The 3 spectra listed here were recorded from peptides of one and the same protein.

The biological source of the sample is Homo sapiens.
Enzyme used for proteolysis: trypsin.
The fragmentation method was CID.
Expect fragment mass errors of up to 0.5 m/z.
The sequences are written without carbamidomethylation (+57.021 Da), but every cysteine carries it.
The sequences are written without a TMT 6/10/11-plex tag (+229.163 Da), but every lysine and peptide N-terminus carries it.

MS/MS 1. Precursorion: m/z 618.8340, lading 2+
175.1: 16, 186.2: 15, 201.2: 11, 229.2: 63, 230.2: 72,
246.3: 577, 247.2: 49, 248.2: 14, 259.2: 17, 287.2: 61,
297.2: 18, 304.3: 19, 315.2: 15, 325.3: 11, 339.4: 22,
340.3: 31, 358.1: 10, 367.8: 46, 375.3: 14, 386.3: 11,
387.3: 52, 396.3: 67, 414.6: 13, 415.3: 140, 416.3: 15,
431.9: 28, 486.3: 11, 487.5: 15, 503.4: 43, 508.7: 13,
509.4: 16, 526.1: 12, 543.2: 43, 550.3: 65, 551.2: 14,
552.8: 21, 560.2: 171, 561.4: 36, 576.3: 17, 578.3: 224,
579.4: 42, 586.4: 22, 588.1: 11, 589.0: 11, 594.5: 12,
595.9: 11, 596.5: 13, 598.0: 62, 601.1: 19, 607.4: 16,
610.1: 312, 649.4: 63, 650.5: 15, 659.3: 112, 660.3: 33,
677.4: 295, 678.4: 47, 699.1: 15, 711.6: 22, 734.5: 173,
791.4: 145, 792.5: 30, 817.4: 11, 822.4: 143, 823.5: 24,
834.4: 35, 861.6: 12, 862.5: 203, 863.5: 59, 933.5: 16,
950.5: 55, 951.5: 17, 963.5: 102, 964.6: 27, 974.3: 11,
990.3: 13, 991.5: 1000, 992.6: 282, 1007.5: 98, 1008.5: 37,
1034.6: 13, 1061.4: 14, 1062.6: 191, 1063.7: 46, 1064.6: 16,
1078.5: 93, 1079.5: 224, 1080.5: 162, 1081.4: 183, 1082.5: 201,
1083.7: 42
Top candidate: GQYVGGAEAR
Match confidence: very likely
Peak assignments: y2 at 246.3; y5 at 503.4; y8 at 822.4; y9 at 950.5; b1 at 287.2; b2 at 415.3; b3 at 578.3; b4 at 677.4; b5 at 734.5; b6 at 791.4; b7 at 862.5; b8 at 991.5; b9 at 1062.6; y2-17 at 229.2; y6-17 at 543.2; a2 at 387.3; a3 at 550.3; a4 at 649.4; a7 at 834.4; a8 at 963.5; y6 or b3-18 at 560.2; y7 or b4-18 at 659.3; precursor-18^2 at 610.1; b2+i at 416.3; b3+i at 579.4; b4+i at 678.4; b6+i at 792.5; y8+i at 823.5; b7+i at 863.5; y9+i at 951.5; b8+i at 992.6; b9+i at 1063.7

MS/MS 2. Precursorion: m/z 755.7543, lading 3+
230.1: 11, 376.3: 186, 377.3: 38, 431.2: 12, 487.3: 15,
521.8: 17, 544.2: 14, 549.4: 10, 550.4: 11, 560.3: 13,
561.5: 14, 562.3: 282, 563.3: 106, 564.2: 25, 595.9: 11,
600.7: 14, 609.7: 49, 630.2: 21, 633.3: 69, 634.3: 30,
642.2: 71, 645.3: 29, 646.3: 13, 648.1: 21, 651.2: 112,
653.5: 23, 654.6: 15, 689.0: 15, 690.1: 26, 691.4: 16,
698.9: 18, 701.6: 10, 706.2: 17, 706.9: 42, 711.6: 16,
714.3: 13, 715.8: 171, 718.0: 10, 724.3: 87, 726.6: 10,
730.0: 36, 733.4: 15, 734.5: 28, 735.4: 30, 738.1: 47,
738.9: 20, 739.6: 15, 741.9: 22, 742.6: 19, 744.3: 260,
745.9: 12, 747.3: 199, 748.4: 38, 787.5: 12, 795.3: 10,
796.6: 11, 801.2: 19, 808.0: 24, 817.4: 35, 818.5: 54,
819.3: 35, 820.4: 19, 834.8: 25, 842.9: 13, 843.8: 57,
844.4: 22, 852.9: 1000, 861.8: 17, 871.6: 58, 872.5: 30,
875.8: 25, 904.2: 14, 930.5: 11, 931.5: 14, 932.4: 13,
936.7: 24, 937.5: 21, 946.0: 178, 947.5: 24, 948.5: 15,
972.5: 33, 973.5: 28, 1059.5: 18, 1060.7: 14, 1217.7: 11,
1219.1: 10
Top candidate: TQWLLTSGTTEANAWK
Match confidence: very likely
Peak assignments: y1 at 376.3; y2 at 562.3; y3 at 633.3; y4 at 747.3; y5 at 818.5; y6 at 947.5; b3 at 645.3; b5 at 871.6; b6 at 972.5; b11^2 at 724.3; b14^2 at 852.9; b13-18^2 at 808.0; b10-18^2 or b10-17^2 at 651.2; b11-18^2 or b11-17^2 at 715.8; y1+i at 377.3; y2+i at 563.3; y3+i at 634.3; b3+i at 646.3; y4+i at 748.4; y5+i at 819.3; b5+i at 872.5; y6+i at 948.5

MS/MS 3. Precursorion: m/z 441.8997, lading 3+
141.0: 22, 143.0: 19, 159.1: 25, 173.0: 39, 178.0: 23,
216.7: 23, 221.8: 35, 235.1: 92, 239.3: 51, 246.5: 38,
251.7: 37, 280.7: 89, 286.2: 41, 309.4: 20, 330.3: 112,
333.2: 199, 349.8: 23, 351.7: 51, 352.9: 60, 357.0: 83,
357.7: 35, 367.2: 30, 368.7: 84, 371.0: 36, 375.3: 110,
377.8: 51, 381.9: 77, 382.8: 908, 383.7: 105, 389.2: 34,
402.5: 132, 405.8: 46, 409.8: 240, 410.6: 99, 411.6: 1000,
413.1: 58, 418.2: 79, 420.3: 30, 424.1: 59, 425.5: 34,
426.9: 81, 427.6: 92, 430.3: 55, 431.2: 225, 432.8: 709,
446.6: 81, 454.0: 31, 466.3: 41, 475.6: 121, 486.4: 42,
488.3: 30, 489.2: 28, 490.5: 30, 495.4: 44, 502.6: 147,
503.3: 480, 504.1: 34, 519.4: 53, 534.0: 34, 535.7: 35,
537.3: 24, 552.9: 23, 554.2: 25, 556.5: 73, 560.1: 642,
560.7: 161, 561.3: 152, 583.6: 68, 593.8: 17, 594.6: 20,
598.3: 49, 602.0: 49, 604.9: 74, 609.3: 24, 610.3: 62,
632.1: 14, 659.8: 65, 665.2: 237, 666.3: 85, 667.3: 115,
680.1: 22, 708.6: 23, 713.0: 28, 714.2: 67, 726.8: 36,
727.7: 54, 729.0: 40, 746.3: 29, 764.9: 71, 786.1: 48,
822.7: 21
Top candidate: SGQYVGGAEAR
Match confidence: near certain
Peak assignments: y3 at 375.3; y5 at 503.3; y6 at 560.1; y6^2 at 280.7; y7^2 at 330.3; b4 at 665.2; b5^2 at 382.8; b6^2 at 411.6; b8^2 at 475.6; b4+i at 666.3

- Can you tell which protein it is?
  Streptavidin (P22629, Streptomyces avidinii).

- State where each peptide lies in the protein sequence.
  SGQYVGGAEAR (117-127), GQYVGGAEAR (118-127), TQWLLTSGTTEANAWK (130-145).

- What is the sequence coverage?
  Sequence coverage is 15% (27 of 183 residues).